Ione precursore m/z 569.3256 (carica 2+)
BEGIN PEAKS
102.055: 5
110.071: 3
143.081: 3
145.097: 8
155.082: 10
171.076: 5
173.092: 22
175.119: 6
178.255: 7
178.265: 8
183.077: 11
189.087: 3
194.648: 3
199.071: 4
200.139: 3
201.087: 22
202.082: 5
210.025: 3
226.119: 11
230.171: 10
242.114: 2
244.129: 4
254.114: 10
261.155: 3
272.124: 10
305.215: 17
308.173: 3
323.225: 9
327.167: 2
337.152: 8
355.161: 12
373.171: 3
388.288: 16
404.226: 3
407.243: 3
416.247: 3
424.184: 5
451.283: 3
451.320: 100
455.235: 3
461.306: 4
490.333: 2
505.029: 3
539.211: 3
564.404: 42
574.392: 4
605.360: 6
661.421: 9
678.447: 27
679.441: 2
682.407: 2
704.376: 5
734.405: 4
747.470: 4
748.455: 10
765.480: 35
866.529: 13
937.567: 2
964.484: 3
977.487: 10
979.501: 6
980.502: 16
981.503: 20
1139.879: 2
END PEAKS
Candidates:
- EAATSNLK[TMTpro], almost certain
PTMs: a TMTpro tag on K8; Calculated mass: 1136.6362 Da; Precursor mass error: +0.4 ppm; Protein match: Serine/threonine-protein phosphatase 2A 65 kDa regulatory subunit A alpha isoform (Ppp2r1a, Q76MZ3); Organism: Mus musculus
Fragment assignments: 451.320 y1, 564.404 y2, 765.480 y4, 678.447 y3, 173.092 a2, 201.087 b2, 305.215 tag ion, 866.529 y5, 355.161 b4-18, 183.077 b2-18, 748.455 y4-17, 272.124 b3, 254.114 b3-18, 661.421 y3-17, 171.076 internal TS-18, 202.082 internal SN, 102.055 a1, 747.470 y4-18, 244.129 a3, 143.081 internal AA, 373.171 b4, 189.087 internal TS, 937.567 y6

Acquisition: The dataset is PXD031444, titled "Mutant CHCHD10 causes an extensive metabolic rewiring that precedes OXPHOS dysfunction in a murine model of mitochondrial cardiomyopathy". Sample source (organism): Mus musculus. Conditions of this sample: material: heart. Enzyme used for proteolysis: trypsin. Fragmentation by HCD; spectra measured on Orbitrap Fusion Lumos.